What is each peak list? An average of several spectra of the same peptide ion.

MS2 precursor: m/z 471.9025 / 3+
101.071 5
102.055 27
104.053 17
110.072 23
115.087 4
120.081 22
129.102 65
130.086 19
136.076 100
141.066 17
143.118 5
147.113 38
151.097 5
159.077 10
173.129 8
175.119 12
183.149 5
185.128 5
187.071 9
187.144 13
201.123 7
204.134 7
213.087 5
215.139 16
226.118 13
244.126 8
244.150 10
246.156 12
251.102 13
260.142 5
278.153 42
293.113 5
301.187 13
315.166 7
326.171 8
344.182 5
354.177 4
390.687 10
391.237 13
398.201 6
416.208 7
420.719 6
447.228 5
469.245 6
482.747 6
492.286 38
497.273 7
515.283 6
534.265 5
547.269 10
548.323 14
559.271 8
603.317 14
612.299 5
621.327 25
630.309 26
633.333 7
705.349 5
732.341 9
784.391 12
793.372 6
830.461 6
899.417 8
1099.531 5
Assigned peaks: y1 +K = 147.113; y2 +M = 278.153; y3 +L = 391.237; y4 +T = 492.286; y5 +E = 621.327; y6 +Y = 784.391; y7 +D = 899.417; y9 +TV = 1099.531; b2 +AD = 187.071; b3 +K = 315.166; b5 +TV = 515.283; b6 +D = 630.309; b7 +Y = 793.372; y1-H2O = 129.102; y1-NH3 = 130.086; y2-H2O = 260.142; y5-H2O = 603.317; b4-H2O = 398.201; b5-H2O = 497.273; b6-H2O = 612.299; a2 = 159.077; int TV-CO = 173.129; int TL-CO = 187.144; int TV = 201.123; int TL = 215.139; int DK = 244.126; int YE = 293.113; int ETL-H2O = 326.171; int ETL = 344.182; immonium E = 102.055; immonium M = 104.053; immonium Y = 136.076
Match: ADKTVDYETLMK
Confidence: 99%
Modified residues: none | Elemental formula: C61H100N14O22S | Monoisotopic mass: 1412.6857 Da | Protein match: Biopolymer transport protein ExbD (exbD, P0ABV2) | Location: 106-117 | Organism: Escherichia coli | Stretches of unproven order: A1-D2, T4-V5

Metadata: The origin of the sample is Escherichia coli. Fragment ions were generated by HCD.